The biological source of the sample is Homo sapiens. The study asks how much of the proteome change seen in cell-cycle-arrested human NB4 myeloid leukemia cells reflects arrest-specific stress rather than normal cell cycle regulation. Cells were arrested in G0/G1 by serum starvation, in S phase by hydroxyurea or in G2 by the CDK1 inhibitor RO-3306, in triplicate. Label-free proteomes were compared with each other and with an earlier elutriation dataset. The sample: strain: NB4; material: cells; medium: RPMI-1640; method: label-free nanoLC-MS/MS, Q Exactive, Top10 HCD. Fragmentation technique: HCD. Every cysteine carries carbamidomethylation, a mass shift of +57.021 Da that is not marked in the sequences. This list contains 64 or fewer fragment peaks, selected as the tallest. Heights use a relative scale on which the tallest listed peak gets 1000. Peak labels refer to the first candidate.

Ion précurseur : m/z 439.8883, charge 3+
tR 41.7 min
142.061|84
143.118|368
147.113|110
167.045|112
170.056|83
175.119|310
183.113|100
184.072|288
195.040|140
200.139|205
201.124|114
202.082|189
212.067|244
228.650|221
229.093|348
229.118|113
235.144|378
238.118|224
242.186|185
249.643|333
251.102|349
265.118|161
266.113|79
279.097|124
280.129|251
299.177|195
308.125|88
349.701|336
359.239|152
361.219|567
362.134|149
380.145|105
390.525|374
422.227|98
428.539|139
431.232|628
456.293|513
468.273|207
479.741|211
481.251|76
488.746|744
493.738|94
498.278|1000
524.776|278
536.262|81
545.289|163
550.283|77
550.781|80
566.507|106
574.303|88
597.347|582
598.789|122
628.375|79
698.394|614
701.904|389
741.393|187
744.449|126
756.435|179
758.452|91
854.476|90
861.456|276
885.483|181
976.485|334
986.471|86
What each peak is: y1 (175.119), TV-H2O internal (183.113), TV internal (201.124), b2-NH3 (212.067), b2 (229.093), ID internal (229.118), y4²⁺ (249.643), DY-CO internal (251.102), YT internal (265.118), DY internal (279.097), y5²⁺ (299.177), y6²⁺ (349.701), y3 (361.219), DYT-H2O internal (362.134), DYT internal (380.145), y7-H2O²⁺ (422.227), y7²⁺ (431.232), y8-H2O²⁺ (479.741), y4-NH3 (481.251), y8²⁺ (488.746), y4 (498.278), y9²⁺ (545.289), y5 (597.347), y6 (698.394), y7 (861.456), y8 (976.485)
Suggested sequence: NNIDYTVHSVR
Confidence: confident, 99%
Runners-up: nothing close
Chemical formula: C56H88N18O19; Precursor mass error: -3.2 ppm; Explained intensity: 55%; Bond coverage: 8 of 10; Taxon: Homo sapiens; Measured neutral mass: 1316.643 Da